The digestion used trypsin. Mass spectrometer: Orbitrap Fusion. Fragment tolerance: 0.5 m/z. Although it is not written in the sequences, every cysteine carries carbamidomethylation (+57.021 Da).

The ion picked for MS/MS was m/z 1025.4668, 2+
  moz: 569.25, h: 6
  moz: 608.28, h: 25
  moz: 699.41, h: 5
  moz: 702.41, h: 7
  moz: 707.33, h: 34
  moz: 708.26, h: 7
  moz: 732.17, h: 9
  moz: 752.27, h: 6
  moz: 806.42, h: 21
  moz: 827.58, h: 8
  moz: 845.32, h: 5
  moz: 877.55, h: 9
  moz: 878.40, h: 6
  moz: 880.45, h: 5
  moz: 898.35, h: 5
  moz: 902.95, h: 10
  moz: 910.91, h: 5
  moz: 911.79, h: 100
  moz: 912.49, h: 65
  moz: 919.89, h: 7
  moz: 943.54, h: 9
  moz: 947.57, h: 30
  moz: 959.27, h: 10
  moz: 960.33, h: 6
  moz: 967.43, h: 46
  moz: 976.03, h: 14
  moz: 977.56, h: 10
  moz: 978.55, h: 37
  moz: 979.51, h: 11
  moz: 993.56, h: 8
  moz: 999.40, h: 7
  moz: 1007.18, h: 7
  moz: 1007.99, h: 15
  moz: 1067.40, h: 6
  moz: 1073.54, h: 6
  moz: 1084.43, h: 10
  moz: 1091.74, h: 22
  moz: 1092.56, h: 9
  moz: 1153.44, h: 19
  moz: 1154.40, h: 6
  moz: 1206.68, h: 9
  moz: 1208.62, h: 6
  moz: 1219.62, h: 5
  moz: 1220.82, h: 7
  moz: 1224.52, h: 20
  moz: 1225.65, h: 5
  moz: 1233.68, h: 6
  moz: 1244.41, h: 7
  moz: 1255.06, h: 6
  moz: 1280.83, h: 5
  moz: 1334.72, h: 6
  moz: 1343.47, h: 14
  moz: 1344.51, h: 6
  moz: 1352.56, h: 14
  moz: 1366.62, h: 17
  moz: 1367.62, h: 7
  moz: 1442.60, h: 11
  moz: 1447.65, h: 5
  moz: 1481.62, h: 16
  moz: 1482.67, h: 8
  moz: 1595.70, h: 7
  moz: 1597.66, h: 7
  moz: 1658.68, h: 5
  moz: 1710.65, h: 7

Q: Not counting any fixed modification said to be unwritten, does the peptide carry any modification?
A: No, none to report.

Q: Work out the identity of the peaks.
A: {"569.25": "b(6)", "608.28": "y(6)", "707.33": "y(7)", "708.26": "y(7) M+1", "806.42": "y(8)", "877.55": "y(9)", "878.40": "y(9) M+1", "902.95": "y(17)-H2O 2+", "911.79": "y(17) 2+", "947.57": "y(18) 2+", "959.27": "b(9)", "960.33": "b(9) M+1", "976.03": "y(19) 2+", "978.55": "y(10)", "979.51": "y(10) M+1", "1073.54": "y(11)-H2O", "1091.74": "y(11)", "1092.56": "y(11) M+1", "1206.68": "y(12)", "1244.41": "b(12)", "1343.47": "b(13)", "1344.51": "b(13) M+1", "1366.62": "y(13)", "1367.62": "y(13) M+1", "1442.60": "b(14)", "1481.62": "y(14)", "1482.67": "y(14) M+1", "1658.68": "b(16)"}

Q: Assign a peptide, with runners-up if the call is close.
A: VGAPEDDCDITAVVSESSAK (99%)

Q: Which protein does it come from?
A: NADP-dependent glyceraldehyde-3-phosphate dehydrogenase (KP509_10G088600, A0A8T2U1G0), residues 327 to 346; the same sequence is also encoded elsewhere (other genes: 1).

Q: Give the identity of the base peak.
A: m/z 911.79 is assigned as y(17) 2+, that is, the last 17 residues (PEDDCDITAVVSESSAK), charge 2+.

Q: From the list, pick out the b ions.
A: b6, b9, b12, b13, b14 and b16.